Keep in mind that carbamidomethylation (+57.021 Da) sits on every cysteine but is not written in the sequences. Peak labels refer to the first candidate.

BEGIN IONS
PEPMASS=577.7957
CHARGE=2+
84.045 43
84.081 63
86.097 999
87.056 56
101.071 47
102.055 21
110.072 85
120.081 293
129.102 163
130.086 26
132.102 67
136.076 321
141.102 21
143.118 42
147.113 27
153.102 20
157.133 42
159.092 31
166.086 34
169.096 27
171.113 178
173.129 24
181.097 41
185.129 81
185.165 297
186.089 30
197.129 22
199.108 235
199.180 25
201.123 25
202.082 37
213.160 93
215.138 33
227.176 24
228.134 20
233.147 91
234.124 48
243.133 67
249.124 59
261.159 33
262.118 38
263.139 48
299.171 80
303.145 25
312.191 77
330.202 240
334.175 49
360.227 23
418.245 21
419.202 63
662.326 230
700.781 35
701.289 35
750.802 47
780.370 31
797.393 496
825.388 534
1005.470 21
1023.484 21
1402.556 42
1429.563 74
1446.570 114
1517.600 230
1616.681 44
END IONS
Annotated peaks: 132.102 y1 | 233.147 y2 | 330.202 y3 | 419.202 b3 | 662.326 b6 | 825.388 b7 | 1023.484 b9 | 215.138 y2-18 | 312.191 y3-18 | 1005.470 b9-18 | 797.393 a7 | 171.113 PT-28 internal | 181.097 PT-18 internal | 199.108 PT internal | 86.097 Imm-L/I | 120.081 Imm-F | 136.076 Imm-Y
Putative peptide: RFDVSGYPTL (prob. 99%)
PTMs: none; Chemical formula: C53H79N13O16; Monoisotopic mass: 1153.5768 Da; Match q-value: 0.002; Protein: Protein disulfide-isomerase A4 (Pdia4, P08003); Residues: 239-248; Specificity: one end was not made by the enzyme

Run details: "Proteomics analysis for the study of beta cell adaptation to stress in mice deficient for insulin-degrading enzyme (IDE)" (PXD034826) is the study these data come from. Taxon: Mus musculus. Recorded for this sample: strain: NOD; material: pancreatic islets. Enzyme: trypsin. MS instrument: timsTOF. Note that fragments of known charge are reported as if singly charged.